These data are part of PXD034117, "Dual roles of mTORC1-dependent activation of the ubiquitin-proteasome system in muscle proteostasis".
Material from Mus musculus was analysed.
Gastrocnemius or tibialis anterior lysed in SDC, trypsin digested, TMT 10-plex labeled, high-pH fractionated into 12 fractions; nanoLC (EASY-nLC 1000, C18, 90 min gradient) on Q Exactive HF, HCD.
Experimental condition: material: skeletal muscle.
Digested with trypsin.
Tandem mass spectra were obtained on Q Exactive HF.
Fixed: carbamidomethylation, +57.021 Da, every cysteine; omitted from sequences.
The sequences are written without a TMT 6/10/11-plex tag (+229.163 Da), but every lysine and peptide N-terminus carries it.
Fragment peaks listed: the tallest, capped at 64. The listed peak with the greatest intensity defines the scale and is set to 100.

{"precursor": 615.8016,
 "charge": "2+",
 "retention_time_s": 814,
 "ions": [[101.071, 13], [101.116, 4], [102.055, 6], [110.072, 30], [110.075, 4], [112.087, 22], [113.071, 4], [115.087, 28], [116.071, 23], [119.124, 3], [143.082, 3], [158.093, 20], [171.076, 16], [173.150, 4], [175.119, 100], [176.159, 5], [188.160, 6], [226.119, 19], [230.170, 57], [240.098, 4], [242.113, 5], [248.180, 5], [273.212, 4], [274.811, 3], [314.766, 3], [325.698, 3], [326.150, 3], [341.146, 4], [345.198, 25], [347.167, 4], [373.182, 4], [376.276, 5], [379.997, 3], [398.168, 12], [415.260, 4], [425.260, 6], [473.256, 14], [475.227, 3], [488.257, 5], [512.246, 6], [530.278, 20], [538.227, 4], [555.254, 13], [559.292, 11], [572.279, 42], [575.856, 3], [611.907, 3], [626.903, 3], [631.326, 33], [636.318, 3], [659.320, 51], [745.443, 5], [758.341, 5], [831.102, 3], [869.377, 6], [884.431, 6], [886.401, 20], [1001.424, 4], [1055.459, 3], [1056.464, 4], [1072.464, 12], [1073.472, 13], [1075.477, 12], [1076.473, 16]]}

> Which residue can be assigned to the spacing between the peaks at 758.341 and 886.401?
The gap amounts to 128.060; the matching residue is glutamine (Q) at residue mass 128.059.

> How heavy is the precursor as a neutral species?
Multiplying (m/z − 1.00728) by 2 gives a neutral mass of 1229.589 Da.

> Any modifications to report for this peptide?
No modification to report.

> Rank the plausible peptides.
DQGEPQGDR [0.99]

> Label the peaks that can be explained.
* 101.071 = imm Q
* 102.055 = imm E
* 112.087 = imm R-NH3
* 158.093 = y1-NH3
* 175.119 = y1
* 226.119 = PQ internal
* 230.170 = intact tag
* 345.198 = b1
* 347.167 = y3
* 398.168 = PQGD internal
* 473.256 = b2
* 475.227 = y4
* 530.278 = b3
* 555.254 = y5-NH3
* 572.279 = y5
* 631.326 = a4
* 659.320 = b4
* 758.341 = y7
* 869.377 = y8-NH3
* 884.431 = b6
* 886.401 = y8

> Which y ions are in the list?
y1, y3, y4, y5, y7 and y8.

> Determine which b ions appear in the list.
b1, b2, b3, b4 and b6.